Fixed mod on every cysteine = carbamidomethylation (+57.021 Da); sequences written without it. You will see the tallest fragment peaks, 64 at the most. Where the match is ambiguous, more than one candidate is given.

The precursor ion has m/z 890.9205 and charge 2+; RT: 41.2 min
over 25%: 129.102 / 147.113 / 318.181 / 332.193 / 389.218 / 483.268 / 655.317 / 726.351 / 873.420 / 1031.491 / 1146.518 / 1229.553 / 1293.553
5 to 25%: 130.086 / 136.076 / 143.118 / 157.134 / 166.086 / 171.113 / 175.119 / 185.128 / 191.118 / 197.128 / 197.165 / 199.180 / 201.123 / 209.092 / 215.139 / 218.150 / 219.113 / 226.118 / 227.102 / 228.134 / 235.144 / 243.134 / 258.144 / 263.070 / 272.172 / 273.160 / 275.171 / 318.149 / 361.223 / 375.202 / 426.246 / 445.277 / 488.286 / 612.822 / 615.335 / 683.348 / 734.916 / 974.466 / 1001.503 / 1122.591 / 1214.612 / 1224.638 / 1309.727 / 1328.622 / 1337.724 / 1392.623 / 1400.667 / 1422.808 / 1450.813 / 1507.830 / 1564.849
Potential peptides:
  GIFAVM(ox)DGTFAGDGPGPR (confidence 99%)
Mods: oxidation on M6
Chemical formula: C78H117N21O25S
Calculated monoisotopic mass: 1779.8250 Da
Bond coverage: 14 of 17
Protein match: Iron-sulfur cluster-binding protein (Cthe_1269, A3DEX2)
Measured neutral mass: 1779.826 Da
Order not shown by the fragments: G1-I2, G12-D13, P15-G16
Fragment ions: 143.118 [a2]; 171.113 [b2]; 175.119 [y1]; 191.118 [internal FA-CO]; 219.113 [internal FA]; 263.070 [internal M(ox)D]; 272.172 [y2]; 318.149 [internal AVM(ox)]; 318.181 [b3]; 361.223 [a4]; 389.218 [b4]; 426.246 [y4]; 483.268 [y5]; 488.286 [b5]; 655.317 [y7]; 726.351 [y8]; 873.420 [y9]; 974.466 [y10]; 1031.491 [y11]; 1146.518 [y12]; 1229.553 [y13-CH4SO]; 1293.553 [y13]; 1328.622 [y14-CH4SO]; 1392.623 [y14]

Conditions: Sample conditions: organism: SEM1b microbial consortium (Ruminiclostridium thermocellum, Coprothermobacter proteolyticus, Methanothermobacter thermautotrophicus and others); material: cells from culture; medium: spruce cellulose medium; time: 23 h. Digestion: trypsin. Recorded with HCD fragmentation (instrument: Q Exactive).